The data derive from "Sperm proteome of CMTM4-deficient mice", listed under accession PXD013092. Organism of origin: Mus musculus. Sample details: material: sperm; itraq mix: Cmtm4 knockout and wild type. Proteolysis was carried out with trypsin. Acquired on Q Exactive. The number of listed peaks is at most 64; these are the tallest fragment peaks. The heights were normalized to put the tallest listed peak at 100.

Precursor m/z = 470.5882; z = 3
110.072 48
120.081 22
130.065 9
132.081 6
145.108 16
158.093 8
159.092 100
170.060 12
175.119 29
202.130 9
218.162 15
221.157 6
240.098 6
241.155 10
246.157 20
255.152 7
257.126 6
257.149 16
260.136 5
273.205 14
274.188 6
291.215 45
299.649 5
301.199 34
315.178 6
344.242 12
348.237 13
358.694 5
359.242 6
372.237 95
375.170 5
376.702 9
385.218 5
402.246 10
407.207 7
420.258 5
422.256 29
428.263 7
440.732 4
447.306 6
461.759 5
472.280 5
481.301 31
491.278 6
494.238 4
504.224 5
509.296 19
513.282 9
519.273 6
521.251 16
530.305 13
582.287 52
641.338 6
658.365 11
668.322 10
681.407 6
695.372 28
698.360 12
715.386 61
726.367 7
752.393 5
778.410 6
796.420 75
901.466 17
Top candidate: (itraq4)-GVAHWGQQQVR, confident
PTMs: an iTRAQ 4-plex tag on the N-terminus; Formula: C59[13C]3H96N21[15N]O16; Calculated monoisotopic mass: 1408.7446 Da; Precursor mass error: -1.3 ppm; Source protein: Dynein axonemal heavy chain 8 (Dnah8, Q91XQ0); Residues: 1162-1172; Taxon: Mus musculus
Explained peaks:
imm H: 110.072
intact tag: 145.108
y1-NH3: 158.093
imm W: 159.092
y1: 175.119
b1: 202.130
b4(2+): 255.152
int(QQ): 257.126
a2: 273.205
y2: 274.188
b2: 301.199
a3: 344.242
b3: 372.237
b6(2+): 376.702
y3-NH3: 385.218
y3: 402.246
b7(2+): 440.732
a4: 481.301
b4: 509.296
y4-NH3: 513.282
y4: 530.305
y5-NH3: 641.338
y5: 658.365
b5: 695.372
y6-NH3: 698.360
y6: 715.386
b6: 752.393
y7: 901.466